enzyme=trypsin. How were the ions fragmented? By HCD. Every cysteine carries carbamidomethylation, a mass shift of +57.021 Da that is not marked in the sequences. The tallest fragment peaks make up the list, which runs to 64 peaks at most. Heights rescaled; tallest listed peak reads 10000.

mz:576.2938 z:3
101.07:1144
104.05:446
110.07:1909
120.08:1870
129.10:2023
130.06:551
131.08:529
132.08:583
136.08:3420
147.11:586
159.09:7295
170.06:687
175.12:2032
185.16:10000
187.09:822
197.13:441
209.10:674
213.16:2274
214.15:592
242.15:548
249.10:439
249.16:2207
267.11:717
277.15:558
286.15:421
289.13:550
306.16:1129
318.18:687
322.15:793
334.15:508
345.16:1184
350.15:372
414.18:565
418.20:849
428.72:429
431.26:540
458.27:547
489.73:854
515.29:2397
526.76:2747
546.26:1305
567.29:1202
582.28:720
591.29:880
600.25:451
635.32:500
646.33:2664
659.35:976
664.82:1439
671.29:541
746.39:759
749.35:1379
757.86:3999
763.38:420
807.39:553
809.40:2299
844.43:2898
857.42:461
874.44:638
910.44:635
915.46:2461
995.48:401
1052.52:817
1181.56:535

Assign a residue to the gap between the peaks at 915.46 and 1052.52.
The gap is 137.06, which matches histidine (H), residue mass 137.06.

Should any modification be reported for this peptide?
No, none.

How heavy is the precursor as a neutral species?
The value is 1725.860 Da, the product of (m/z − 1.00728) and 3.

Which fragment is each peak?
[(185.16, "a2+"), (159.09, "imm. W"), (757.86, "y12++"), (844.43, "y7+"), (526.76, "y9++"), (646.33, "b11-H2O++"), (915.46, "y8+"), (213.16, "b2+"), (175.12, "y1+"), (110.07, "imm. H"), (120.08, "imm. F"), (664.82, "y11++"), (749.35, "y12-NH3++"), (546.26, "y4+"), (101.07, "imm. Q"), (306.16, "internal WF-CO"), (659.35, "y5+"), (591.29, "y10++"), (418.20, "y3+"), (1052.52, "y9+"), (582.28, "y10-H2O++"), (267.11, "internal EH"), (209.10, "internal HA"), (214.15, "internal QI-CO"), (414.18, "internal FEH"), (807.39, "y13++"), (242.15, "internal QI"), (1181.56, "y10+"), (334.15, "internal WF"), (600.25, "internal WFEH"), (249.10, "internal EH-H2O"), (286.15, "internal VW")]

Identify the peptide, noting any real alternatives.
LVWFEHAGQIQNER [99%]

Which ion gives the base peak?
The identity of the m/z 185.16 peak is a2+: the first 2 residues (LV), charge 1+, minus CO.

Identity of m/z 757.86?
The ion at m/z 757.86 is y12++, corresponding to the last 12 residues (WFEHAGQIQNER), charge 2+.

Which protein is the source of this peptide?
Nebulin (NEB, P20929), residues 5974 to 5987.